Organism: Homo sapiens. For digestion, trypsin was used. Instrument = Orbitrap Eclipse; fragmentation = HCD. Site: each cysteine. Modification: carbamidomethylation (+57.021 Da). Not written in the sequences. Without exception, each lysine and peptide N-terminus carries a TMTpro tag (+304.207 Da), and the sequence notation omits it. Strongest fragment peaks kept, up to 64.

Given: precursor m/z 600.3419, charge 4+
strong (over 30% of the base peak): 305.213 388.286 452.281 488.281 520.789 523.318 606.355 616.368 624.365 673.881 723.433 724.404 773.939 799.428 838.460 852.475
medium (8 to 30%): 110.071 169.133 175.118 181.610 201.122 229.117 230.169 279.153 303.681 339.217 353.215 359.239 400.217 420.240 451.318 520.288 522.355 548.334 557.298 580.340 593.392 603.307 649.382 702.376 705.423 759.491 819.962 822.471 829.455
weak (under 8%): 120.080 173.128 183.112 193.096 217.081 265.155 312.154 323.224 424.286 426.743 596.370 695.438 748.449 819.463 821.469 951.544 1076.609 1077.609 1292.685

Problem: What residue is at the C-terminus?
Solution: The residue is arginine (R).

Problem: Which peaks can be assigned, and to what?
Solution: 175.118 is y1; 359.239 is y3; 488.281 is y4; 603.307 is y5; 702.376 is y6; 799.428 is y7; 400.217 is y7²⁺; 616.368 is y8²⁺; 673.881 is y9²⁺; 724.404 is y10²⁺; 773.939 is y11²⁺; 838.460 is y12²⁺; 452.281 is b1; 523.318 is b2; 624.365 is b3; 723.433 is b4; 852.475 is b5; 951.544 is b6; 829.455 is y12-H2O²⁺; 606.355 is b3-H2O; 705.423 is b4-H2O; 424.286 is a1; 596.370 is a3; 695.438 is a4; 173.128 is int. TV-CO; 183.112 is int. TV-H2O; 201.122 is int. TV; 217.081 is int. TD; 229.117 is int. VE; 312.154 is int. PVD; 548.334 is int. DK; 649.382 is int. TDK; 748.449 is int. VTDK; 120.080 is imm F; 305.213 is intact tag

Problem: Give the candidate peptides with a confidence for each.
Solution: FATVEVTDKPVDEALR
Assignment confidence: firm
Also possible: -

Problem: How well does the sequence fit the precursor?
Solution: Theory gives m/z 600.3423; the error is then -0.7 ppm.

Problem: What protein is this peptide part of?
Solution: Heme-binding protein 1 (HEBP1, Q9NRV9), residues 41 to 56.

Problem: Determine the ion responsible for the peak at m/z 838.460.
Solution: The peak at m/z 838.460 is assigned to y12²⁺, which represents the last 12 residues (EVTDKPVDEALR), charge 2+.

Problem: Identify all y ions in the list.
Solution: y1, y3, y4, y5, y6, y7, y8, y9, y10, y11 and y12.